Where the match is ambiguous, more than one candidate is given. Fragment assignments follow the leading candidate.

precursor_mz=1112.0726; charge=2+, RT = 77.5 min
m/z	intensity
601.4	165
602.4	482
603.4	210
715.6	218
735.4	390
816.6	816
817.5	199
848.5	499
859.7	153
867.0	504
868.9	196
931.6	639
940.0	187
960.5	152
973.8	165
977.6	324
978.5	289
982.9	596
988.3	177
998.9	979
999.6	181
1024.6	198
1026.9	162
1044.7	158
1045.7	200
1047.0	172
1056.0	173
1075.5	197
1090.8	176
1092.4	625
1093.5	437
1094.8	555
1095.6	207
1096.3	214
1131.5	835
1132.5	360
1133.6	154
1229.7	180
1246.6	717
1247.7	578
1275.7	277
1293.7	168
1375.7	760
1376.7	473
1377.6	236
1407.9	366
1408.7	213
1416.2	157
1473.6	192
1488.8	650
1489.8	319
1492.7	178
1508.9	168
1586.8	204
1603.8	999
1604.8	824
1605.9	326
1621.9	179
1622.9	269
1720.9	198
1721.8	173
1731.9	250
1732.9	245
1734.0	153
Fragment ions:
602.4 y5
715.6 y6
735.4 b6
816.6 y7
817.5 y7 isotope
848.5 b7
931.6 y8
960.5 b8-NH3
977.6 b8
1044.7 y9
1075.5 b9-NH3
1131.5 y10
1132.5 y10 isotope
1229.7 y11-NH3
1246.6 y11
1247.7 y11 isotope
1275.7 b11-NH3
1375.7 y12
1376.7 y12 isotope
1488.8 y13
1489.8 y13 isotope
1603.8 y14
1604.8 y14 isotope
1621.9 b14
1720.9 b15
1721.8 b15 isotope
1731.9 y15
1732.9 y15 isotope
Proposed sequence: NLTYKDIEDSIDTIVNEIK
Confidence in the match: high, 99%
Modified residues: none
Chemical formula: C97H159N23O36
Calculated mass: 2222.1318 Da
Precursor error: -0.5 ppm
Share of listed intensity explained: 55%
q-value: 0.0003
Order not fixed by the main ion series: N1-Y4, N16-K19

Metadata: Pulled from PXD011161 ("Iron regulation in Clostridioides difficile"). Sample species: Clostridioides difficile 050-P50-2011. Sample conditions: material: cells (cytoplasmic proteome); genotype: wild type; treatment: low iron; dose: 0.2 µM iron; time: exponential growth phase; medium: Clostridium difficile minimal medium (CDMM). Digestion of the proteins employed trypsin. Fragmentation was carried out by CID, with LTQ Orbitrap Elite as the instrument. Fragment tolerance: 0.5 m/z.